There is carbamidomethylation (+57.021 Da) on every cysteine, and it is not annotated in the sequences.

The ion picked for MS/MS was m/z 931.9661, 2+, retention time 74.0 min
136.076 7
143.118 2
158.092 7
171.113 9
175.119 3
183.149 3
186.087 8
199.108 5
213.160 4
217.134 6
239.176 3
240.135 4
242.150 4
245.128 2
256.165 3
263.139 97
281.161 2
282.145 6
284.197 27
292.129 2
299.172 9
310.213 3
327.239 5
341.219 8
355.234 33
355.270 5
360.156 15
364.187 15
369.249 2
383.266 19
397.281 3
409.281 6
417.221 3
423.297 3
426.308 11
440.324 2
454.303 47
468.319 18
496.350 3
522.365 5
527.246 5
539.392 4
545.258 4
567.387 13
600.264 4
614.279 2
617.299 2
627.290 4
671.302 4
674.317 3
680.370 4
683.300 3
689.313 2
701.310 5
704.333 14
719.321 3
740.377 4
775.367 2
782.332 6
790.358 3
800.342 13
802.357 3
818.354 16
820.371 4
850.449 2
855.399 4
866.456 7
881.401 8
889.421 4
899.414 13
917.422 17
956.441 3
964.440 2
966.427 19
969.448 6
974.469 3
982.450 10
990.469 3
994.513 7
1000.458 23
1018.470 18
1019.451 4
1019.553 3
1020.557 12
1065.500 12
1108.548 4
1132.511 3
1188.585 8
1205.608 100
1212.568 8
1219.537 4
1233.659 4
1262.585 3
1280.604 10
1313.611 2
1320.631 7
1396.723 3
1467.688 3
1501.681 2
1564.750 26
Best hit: NALPFDPNGAWFTSGLR (0.99)
PTMs: none
Theoretical neutral mass: 1861.9111 Da
Intensity explained: 24%
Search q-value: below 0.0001
Protein: Serine hydroxymethyltransferase (glyA, A0A0B7GS79)
Observed mass: 1861.918 Da
Fragment matches:
* 175.12 = y1
* 680.37 = y6
* 866.46 = y7
* 994.51 = y9
* 1108.55 = y10
* 1205.61 = y11
* 1320.63 = y12
* 1467.69 = y13
* 1564.75 = y14
* 186.09 = b2
* 299.17 = b3
* 1188.59 = y11-NH3
* 281.16 = b3-H2O
* 282.15 = b3-NH3
* 1313.61 = b12-NH3
* 1501.68 = b14-NH3
* 158.09 = a2
* 360.16 = internal-PFD
Likely also present: NTYGALATPIYQTSTFVFDSAEQGGR (3+, m/z 932.12): y4 417.22, y6 617.30, y7 704.33, y9 966.43, y10 1065.50, y11 1212.57

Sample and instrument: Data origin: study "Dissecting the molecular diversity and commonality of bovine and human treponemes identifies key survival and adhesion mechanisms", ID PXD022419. Conditions of this sample: organism: Treponema phagedenis; material: cell pellet. Cleaved with trypsin. For these measurements the instrument was Q Exactive.